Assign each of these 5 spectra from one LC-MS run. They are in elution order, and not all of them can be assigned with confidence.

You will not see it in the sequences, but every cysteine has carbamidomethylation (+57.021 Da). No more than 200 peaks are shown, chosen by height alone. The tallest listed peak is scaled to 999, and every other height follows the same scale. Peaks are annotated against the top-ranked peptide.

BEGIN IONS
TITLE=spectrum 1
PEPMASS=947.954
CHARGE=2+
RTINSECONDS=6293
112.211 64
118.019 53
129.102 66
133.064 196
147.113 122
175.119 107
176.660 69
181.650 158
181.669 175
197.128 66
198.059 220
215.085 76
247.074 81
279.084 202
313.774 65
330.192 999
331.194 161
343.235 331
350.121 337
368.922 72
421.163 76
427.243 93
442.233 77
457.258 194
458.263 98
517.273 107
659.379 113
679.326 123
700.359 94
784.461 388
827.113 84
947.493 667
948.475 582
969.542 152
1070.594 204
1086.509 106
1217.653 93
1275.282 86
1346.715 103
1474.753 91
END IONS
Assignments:
y(1)-H2O 129.102
y(1) 147.113
b(2)-CH4SO 215.085
b(2) 279.084
y(3) 343.235
b(3) 350.121
b(4) 421.163
int PGSTV 442.233
y(8) 784.461
y(10) 969.542
y(11) 1070.594
y(12) 1217.653
y(14) 1474.753
Proposed sequence: MM[+15.9949]AAEQFTGQPGSTVPVK
Chance of being right: 50%
Runners-up: M[+15.9949]MAAEQFTGQPGSTVPVK (confidence 45%)
Protein's organism: Mycobacterium tuberculosis

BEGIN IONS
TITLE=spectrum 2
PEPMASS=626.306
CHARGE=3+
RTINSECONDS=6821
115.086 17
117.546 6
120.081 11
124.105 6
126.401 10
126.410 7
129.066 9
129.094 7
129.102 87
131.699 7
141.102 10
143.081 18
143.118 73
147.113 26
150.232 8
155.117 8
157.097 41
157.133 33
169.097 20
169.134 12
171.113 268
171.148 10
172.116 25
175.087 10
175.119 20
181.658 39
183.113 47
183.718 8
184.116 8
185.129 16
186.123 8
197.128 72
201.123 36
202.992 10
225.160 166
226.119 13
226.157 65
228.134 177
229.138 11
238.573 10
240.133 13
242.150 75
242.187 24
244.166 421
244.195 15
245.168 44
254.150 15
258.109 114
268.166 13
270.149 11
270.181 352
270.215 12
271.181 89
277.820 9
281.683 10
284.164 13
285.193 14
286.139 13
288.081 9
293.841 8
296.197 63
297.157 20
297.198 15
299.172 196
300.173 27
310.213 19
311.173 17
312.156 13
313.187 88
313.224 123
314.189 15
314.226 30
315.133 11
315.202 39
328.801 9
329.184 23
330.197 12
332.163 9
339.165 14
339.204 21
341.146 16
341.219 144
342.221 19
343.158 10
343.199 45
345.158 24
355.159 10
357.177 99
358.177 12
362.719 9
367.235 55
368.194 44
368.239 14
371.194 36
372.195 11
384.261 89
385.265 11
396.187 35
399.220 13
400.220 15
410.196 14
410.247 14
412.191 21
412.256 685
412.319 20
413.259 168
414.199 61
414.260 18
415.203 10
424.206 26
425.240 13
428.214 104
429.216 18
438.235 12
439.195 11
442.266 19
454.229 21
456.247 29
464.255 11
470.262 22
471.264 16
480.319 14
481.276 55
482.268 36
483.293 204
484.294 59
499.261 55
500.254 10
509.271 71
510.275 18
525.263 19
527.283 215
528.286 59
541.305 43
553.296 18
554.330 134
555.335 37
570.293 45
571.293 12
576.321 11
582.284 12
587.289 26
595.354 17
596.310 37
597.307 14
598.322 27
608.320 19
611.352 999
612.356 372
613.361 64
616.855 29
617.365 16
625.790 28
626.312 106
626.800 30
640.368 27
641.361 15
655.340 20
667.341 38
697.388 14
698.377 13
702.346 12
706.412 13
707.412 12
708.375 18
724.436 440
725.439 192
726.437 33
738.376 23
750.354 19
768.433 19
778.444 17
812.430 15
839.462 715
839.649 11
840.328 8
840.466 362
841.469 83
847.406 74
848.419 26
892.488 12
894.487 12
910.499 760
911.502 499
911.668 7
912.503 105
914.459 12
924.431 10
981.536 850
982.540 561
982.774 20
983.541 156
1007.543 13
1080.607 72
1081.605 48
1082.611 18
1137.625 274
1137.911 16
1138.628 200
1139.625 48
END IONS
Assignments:
b(2) 129.066
y(1) 175.119
b(3) 258.109
a(4) 329.184
b(4)-H2O 339.165
b(4) 357.177
y(8)++ 424.206
y(6) 587.289
y(7) 750.354
y(8) 847.406
Proposed sequence: AGEVNMVINTPYGNSGPR isolated at M+1
Chance of being right: 30%
Runners-up: something unlisted (confidence 70%)

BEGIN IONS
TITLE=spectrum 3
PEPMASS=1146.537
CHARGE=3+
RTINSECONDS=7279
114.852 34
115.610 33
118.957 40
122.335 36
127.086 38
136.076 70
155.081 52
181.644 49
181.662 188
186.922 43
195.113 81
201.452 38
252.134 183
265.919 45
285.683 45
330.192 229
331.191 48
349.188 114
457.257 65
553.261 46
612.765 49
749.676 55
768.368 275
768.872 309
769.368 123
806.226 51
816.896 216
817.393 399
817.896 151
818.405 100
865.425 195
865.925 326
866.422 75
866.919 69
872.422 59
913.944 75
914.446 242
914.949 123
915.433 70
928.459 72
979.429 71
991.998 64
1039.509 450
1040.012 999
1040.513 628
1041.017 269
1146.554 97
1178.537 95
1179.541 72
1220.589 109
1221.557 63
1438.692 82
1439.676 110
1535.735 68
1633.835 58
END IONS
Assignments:
imm. Y 136.076
int PPG 252.134
int PPGP 349.188
y(15)++ 768.368
y(15)++ 13C 768.872
y(15)++ 13C2 769.368
y(16)++ 816.896
y(16)++ 13C 817.393
y(16)++ 13C2 817.896
y(17)++ 865.425
y(17)++ 13C 865.925
y(17)++ 13C2 866.422
y(17)++ 13C3 866.919
y(18)++ 913.944
y(18)++ 13C 914.446
y(18)++ 13C2 914.949
y(10) 928.459
y(21)++ 1039.509
y(21)++ 13C 1040.012
y(21)++ 13C2 1040.513
y(21)++ 13C3 1041.017
y(12) 1178.537
y(12) 13C 1179.541
y(14) 1438.692
y(15) 1535.735
Proposed sequence: ASELGGSQSGGYTYPPGPPPPPYSYGGPFGGPSPR isolated at M+2
Chance of being right: 60%
Runners-up: something unlisted (confidence 40%)

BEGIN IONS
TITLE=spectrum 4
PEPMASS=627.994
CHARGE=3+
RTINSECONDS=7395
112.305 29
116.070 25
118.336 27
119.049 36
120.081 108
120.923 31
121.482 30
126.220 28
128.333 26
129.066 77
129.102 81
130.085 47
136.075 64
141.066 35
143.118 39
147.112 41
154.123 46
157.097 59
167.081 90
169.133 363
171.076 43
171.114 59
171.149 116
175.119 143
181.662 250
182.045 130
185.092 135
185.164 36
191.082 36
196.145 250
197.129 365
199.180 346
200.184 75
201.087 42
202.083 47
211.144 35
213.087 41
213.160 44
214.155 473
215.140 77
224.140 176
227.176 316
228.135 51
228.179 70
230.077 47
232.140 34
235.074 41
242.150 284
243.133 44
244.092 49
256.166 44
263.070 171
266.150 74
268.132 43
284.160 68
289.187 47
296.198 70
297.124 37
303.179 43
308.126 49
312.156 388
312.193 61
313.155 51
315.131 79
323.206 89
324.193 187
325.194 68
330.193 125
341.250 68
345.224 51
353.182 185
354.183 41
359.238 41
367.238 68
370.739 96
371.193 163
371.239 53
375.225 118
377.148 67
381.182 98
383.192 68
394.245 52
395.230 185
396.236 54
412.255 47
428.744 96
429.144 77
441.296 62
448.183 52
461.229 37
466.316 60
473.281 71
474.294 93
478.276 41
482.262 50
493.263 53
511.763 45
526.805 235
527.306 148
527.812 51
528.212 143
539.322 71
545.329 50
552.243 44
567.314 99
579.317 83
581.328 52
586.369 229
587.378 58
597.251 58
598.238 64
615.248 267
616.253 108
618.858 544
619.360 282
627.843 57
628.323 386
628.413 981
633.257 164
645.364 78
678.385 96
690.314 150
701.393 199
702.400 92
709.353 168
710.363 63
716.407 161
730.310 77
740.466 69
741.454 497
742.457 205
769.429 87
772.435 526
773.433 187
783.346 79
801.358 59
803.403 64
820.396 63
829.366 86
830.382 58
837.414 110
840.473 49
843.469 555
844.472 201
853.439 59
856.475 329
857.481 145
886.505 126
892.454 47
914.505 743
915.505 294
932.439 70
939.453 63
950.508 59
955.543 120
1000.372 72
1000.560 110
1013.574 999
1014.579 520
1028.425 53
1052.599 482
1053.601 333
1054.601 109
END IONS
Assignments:
y(1)-H2O 129.102
y(1)-NH3 130.085
y(1) 147.112
a(2) 235.074
b(2) 263.070
y(3) 375.225
y(8)++ 428.744
b(4)-H2O 429.144
y(4) 474.294
y(9)++ 478.276
y(10)++ 526.805
y(10)++ 13C 527.306
y(10)++ 13C2 527.812
b(5)-H2O 528.212
y(5) 545.329
b(6)-H2O 615.248
b(6)-H2O 13C 616.253
b(6) 633.257
b(7) 730.310
y(7) 741.454
y(7) 13C 742.457
b(8) 829.366
y(8) 856.475
y(8) 13C 857.481
y(9) 955.543
y(10) 1052.599
y(10) 13C 1053.601
y(10) 13C2 1054.601
Proposed sequence: DM[+15.9949]PSVSPVPVDPVAVVEK isolated at M+1
Chance of being right: 99%
Runners-up: none found
Modified residues: oxidation on M2; Formula: C83H137N19O28S; Protein's organism: Mycobacterium tuberculosis; Order not fixed by the main ion series: D1-M2, P3-S6, P12-V13, V16-E17

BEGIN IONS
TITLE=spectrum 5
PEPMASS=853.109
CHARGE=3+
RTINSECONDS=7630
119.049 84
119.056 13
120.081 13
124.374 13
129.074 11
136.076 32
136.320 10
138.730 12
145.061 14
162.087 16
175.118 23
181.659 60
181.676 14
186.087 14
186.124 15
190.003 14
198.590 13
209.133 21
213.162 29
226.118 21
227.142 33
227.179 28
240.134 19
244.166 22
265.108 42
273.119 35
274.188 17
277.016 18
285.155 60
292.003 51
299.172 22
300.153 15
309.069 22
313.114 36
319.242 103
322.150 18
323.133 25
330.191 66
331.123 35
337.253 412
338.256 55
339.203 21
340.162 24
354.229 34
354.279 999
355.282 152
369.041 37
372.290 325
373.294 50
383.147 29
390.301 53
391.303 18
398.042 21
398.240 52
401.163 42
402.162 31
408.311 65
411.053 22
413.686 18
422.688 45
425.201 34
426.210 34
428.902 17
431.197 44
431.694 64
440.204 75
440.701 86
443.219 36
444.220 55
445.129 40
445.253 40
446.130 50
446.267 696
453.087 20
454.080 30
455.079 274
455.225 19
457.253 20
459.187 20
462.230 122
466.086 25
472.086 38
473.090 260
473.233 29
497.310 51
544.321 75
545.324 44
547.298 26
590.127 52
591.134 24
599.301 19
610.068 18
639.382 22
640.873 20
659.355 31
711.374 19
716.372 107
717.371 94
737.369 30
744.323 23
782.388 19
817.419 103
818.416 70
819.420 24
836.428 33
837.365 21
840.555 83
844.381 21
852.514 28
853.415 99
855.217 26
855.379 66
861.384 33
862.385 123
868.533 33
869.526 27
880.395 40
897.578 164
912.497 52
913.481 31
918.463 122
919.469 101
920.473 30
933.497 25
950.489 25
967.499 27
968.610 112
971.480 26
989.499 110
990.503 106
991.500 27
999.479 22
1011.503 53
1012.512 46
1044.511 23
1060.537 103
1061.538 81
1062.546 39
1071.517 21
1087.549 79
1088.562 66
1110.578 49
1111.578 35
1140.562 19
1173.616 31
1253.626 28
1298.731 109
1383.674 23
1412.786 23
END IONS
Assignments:
y(1) 175.118
y(2) 274.188
b(3) 285.155
b(4) 398.240
y(4) 445.253
b(5) 497.310
y(5) 544.321
y(5) 13C 545.324
b(7) 639.382
y(6) 659.355
y(7) 716.372
y(7) 13C 717.371
y(8) 817.419
y(8) 13C 818.416
y(25)+++ 819.420
y(9) 918.463
y(9) 13C 919.469
y(9) 13C2 920.473
y(10)-H2O 971.480
y(10) 989.499
y(10) 13C 990.503
y(10) 13C2 991.500
b(10) 1011.503
b(10) 13C 1012.512
y(11) 1060.537
y(11) 13C 1061.538
y(11) 13C2 1062.546
b(11) 1110.578
b(11) 13C 1111.578
y(12) 1173.616
Proposed sequence: VGQLVAAENEVSGQLAATTGDVGNVR isolated at M+2
Chance of being right: 90%
Runners-up: none found
Modified residues: none; Formula: C106H179N33O40; Protein's organism: Mycobacterium tuberculosis; Order not fixed by the main ion series: G2-Q3, E8-E10, S12-Q14, G23-N24

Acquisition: The sample was taken from Mycobacterium tuberculosis H37Rv. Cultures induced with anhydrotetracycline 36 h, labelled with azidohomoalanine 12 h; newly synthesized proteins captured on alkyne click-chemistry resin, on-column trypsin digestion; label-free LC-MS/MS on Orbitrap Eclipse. Protein cleavage by trypsin. What were the spectra measured on? Orbitrap Eclipse.